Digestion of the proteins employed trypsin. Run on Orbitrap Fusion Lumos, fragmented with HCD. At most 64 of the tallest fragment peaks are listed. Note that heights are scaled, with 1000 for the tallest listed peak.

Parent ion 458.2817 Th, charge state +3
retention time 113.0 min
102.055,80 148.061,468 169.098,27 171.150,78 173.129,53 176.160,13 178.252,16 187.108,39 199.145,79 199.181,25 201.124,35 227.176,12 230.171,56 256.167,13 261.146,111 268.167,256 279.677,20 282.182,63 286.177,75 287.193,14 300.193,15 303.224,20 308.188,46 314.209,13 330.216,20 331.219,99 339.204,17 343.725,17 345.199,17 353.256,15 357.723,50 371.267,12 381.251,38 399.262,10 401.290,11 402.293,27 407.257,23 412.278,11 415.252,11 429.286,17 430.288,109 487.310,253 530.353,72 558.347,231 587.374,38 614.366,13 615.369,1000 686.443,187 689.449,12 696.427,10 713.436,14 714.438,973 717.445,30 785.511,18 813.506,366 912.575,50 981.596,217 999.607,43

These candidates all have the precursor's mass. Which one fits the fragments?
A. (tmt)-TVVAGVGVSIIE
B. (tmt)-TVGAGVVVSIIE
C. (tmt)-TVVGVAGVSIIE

(tmt)-TVGAGVVVSIIE (B). Matched b and y ions by option: 7 for A, 11 for B and 7 for C.

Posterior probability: 99%
Annotated peaks:
* 148.061 = y1
* 261.146 = y2
* 331.219 = b1
* 430.288 = b2
* 487.310 = b3
* 558.347 = b4
* 615.369 = b5
* 714.438 = b6
* 813.506 = b7
* 912.575 = b8
* 999.607 = b9
* 412.278 = b2-H2O
* 696.427 = b6-H2O
* 981.596 = b9-H2O
* 303.224 = a1
* 402.293 = a2
* 530.353 = a4
* 587.374 = a5
* 686.443 = a6
* 785.511 = a7
* 169.098 = internal VS-H2O
* 171.150 = internal VV-CO
* 173.129 = internal SI-CO
* 187.108 = internal VS
* 199.145 = internal VV
* 199.181 = internal II-CO
* 201.124 = internal SI
* 227.176 = internal II
* 256.167 = internal GVV
* 268.167 = internal VVS-H2O
* 282.182 = internal VSI-H2O
* 286.177 = internal VVS
* 300.193 = internal VSI
* 314.209 = internal SII
* 399.262 = internal VVSI
* 102.055 = immonium E
* 230.171 = cleaved tag